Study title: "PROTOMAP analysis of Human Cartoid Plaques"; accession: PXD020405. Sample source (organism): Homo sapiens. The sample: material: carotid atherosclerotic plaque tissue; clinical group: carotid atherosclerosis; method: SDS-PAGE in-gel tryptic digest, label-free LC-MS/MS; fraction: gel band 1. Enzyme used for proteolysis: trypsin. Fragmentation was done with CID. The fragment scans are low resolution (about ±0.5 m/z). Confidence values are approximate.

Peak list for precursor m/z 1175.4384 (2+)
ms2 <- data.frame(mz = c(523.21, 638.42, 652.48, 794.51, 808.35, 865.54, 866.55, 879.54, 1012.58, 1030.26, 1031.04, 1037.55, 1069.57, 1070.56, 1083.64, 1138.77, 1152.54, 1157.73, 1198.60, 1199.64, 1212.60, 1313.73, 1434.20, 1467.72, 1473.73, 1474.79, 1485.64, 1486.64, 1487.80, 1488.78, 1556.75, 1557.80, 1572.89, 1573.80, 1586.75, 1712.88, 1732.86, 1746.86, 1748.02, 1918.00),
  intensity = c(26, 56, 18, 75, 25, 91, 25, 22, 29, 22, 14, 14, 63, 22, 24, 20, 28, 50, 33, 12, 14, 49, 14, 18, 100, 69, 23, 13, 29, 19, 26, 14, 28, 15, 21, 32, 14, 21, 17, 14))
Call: C[+57.0215]EEGQC[+71.0371]VC[+57.0215]DEGFAGVDC[+57.0215]SEK (confidence 0.90)
PTMs: carbamidomethylation on C1, propionamide on C6, carbamidomethylation on C8 and carbamidomethylation on C17 | Matched intensity: 74% | Bond coverage: 11 of 19 | Organism: Homo sapiens
Explained peaks: 1473.73 y13; 865.54 y8; 794.51 y7; 1474.79 y13 iso1; 1069.57 y10; 638.42 y5; 1313.73 y12; 1198.60 y11; 1712.88 b15; 1012.58 y9; 1152.54 b9; 1572.89 y14; 1556.75 b13; 523.21 y4; 866.55 y8 iso1; 1485.64 b12; 1070.56 y10 iso1; 1746.86 y15; 1467.72 b12-H2O; 1748.02 y15 iso1; 1573.80 y14 iso1; 1557.80 b13 iso1; 1037.55 b8; 1486.64 b12 iso1; 1199.64 y11 iso1